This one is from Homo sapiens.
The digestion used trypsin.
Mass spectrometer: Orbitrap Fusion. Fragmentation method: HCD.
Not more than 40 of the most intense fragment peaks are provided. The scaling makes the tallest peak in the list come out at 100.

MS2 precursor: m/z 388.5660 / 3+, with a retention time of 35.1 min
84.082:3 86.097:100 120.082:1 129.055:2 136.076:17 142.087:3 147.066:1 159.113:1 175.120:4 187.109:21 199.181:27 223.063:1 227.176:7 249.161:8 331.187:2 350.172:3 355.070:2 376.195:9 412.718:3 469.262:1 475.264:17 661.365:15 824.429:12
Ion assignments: 86.097 [immonium L/I]; 199.181 [a2+]; 187.109 [int(VS)]; 136.076 [immonium Y]; 475.264 [y4+]; 661.365 [y5+]; 824.429 [y6+]; 376.195 [y3+]; 227.176 [b2+]; 175.120 [y1+]; 350.172 [int(YK[Carboxymethyl])]; 412.718 [y6++]; 331.187 [y5++]; 159.113 [int(VS-CO)]; 469.262 [y7++]
Plausible peptides:
1. LLIYK[Carboxymethyl]VSNR, probability 75%
2. another sequence or form, probability 25%